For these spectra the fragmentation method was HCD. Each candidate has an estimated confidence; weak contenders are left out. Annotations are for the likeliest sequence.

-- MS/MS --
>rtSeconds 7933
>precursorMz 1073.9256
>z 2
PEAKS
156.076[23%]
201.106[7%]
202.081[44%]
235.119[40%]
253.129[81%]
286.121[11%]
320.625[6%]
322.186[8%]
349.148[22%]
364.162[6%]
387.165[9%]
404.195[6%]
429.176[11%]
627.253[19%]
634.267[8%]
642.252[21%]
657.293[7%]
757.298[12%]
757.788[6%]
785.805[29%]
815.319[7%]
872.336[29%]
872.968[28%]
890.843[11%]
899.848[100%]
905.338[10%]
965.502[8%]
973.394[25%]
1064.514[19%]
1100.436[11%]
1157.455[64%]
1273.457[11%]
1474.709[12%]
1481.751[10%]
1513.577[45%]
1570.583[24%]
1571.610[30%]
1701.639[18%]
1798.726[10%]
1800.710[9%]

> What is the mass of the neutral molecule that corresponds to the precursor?
The neutral mass is 2145.837 Da, from (m/z − 1.00728) × 2.

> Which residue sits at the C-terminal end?
Histidine, i.e. H.

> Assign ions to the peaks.
- y1+, 156.076
- y2+, 253.129
- y6+, 627.253
- y8+, 815.319
- y9+, 872.336
- y11+, 1100.436
- y12+, 1157.455
- y16+, 1513.577
- y16++, 757.298
- y17+, 1570.583
- y17++, 785.805
- y18+, 1701.639
- y19+, 1798.726
- y19++, 899.848
- y20++, 973.394
- b2+, 202.081
- b3+, 349.148
- b6+, 634.267
- y2-H2O+, 235.119
- y3-H2O+, 364.162
- y19-H2O++, 890.843
- b4-NH3+, 429.176
- int(PMG), 286.121

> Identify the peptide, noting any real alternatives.
1. SNFPMGPGSDGPMGGMGGMEPH	0.99

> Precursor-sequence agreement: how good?
The calculated value is m/z 1073.9261, and the resulting error is -0.5 ppm.

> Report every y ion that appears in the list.
y1, y2, y6, y8, y9, y11, y12, y16, y17, y18, y19 and y20.

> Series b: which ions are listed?
b2, b3 and b6.

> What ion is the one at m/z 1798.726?
It is y19+ at m/z 1798.726: the last 19 residues (PMGPGSDGPMGGMGGMEPH), charge 1+.